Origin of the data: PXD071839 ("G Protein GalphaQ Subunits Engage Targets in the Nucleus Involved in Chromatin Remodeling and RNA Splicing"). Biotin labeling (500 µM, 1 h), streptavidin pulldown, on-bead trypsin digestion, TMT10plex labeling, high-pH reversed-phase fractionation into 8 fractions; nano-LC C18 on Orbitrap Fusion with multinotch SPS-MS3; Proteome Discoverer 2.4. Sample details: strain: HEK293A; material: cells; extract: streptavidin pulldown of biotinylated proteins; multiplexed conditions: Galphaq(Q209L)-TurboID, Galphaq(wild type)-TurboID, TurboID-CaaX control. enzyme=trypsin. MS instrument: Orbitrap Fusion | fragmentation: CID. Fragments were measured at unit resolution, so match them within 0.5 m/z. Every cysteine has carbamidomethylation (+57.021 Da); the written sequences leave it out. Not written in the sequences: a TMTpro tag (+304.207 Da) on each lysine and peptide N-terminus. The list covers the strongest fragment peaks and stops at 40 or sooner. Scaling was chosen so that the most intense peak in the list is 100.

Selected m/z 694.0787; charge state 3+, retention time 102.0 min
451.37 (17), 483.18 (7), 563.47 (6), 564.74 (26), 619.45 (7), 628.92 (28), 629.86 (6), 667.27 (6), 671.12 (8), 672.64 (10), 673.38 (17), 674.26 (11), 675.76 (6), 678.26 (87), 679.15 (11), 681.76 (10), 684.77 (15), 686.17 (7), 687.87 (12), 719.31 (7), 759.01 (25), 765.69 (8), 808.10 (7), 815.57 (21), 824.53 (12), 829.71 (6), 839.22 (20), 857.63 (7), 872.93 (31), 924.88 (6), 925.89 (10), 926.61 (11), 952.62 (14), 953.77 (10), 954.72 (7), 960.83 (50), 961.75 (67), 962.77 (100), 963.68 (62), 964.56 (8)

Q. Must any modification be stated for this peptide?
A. No modification to report.

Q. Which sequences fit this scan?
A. VKEYQMELK
Certainty: high, 99%
Could also be: none

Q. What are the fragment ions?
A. y1 at 451.37, b4^2 or y2 at 564.74, b5^2 at 628.92, b7^2 at 759.01, b8^2 at 815.57, y4 at 824.53, y8^2 at 839.22, y5 at 952.62, y5 isotope at 953.77

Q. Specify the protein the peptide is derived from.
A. DNA repair protein RAD50 (RAD50, Q92878), residues 203 to 211.

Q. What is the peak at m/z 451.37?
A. m/z 451.37 is due to y1, that is, the last residue (K), charge 1+.